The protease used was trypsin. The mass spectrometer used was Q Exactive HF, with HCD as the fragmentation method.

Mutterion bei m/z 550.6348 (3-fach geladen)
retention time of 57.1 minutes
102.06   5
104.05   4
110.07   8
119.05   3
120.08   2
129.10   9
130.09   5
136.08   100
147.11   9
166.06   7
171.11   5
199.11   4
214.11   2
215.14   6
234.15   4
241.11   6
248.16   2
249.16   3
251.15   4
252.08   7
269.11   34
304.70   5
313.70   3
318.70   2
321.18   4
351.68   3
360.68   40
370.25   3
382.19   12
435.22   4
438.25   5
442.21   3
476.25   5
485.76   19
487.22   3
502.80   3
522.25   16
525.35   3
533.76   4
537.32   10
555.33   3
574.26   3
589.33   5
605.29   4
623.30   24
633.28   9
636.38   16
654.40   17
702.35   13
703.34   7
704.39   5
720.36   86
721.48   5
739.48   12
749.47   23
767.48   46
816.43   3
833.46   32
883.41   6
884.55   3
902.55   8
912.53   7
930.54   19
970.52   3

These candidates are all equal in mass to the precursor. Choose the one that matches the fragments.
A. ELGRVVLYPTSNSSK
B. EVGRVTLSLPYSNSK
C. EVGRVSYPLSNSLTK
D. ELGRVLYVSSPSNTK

Choice A, ELGRVVLYPTSNSSK. b and y ions matched: 15 for A, 3 for B, 2 for C and 7 for D.

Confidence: firm, 99%
Labelled peaks: Y immonium at 136.08, y7 at 720.36, b7 at 767.48, y7 2+ at 360.68, y6 at 623.30, b7-H2O at 749.47, b8 at 930.54, b6 at 654.40, b6-H2O at 636.38, y5 at 522.25, y7-H2O at 702.35, a7 at 739.48, b5-H2O at 537.32, y1-H2O at 129.10, y1 at 147.11, a8 at 902.55, b8-H2O at 912.53, y8 at 883.41, a2 at 215.14, y13 2+ at 704.39, int LG at 171.11, y1-NH3 at 130.09, a1 at 102.06, b4-H2O at 438.25, y2 at 234.15, y6-H2O at 605.29, int PT at 199.11, y3 at 321.18, y4 at 435.22, y8 2+ at 442.21, b5 at 555.33, int PTSNS at 487.22, y7-H2O 2+ at 351.68, b6-H2O 2+ at 318.70